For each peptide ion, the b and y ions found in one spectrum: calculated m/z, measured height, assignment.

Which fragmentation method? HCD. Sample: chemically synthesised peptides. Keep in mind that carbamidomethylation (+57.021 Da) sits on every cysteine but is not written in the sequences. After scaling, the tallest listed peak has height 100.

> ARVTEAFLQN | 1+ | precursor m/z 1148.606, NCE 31
228.146 = 18% b2
261.119 = 17% y2
327.214 = 13% b3
374.203 = 14% y3
428.262 = 8% b4
521.272 = 11% y4
557.304 = 73% b5
628.341 = 20% b6
775.410 = 17% b7
888.494 = 29% b8
1016.552 = 100% b9

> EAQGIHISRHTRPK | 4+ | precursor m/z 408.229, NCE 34
147.113 = 4% y1
244.166 = 5% y2
319.690 = 3% y5++
377.888 = 100% y9+++
397.741 = 4% y6++
434.590 = 27% y11+++
441.257 = 48% y7++
497.799 = 90% y8++
501.314 = 5% y4
566.328 = 77% y9++
622.870 = 3% y10++
638.373 = 10% y5
651.381 = 18% y11++

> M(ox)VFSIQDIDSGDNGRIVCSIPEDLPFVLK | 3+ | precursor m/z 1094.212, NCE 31
147.113 = 14% y1
247.111 = 100% b2
260.197 = 21% y2
359.265 = 17% y3
394.180 = 78% b3
481.212 = 16% b4
506.334 = 7% y4
529.300 = 6% y9++
603.386 = 71% y5
716.471 = 37% y6
831.497 = 6% y7
979.032 = 19% y17++
1057.593 = 54% y9
1065.057 = 5% y19++
1108.573 = 32% y20++
1166.086 = 25% y21++
1222.628 = 18% y22++
1280.142 = 27% y23++
1344.171 = 15% y24++
1400.713 = 11% y25++
1417.740 = 7% y12
1444.229 = 21% y26++
1517.763 = 17% y27++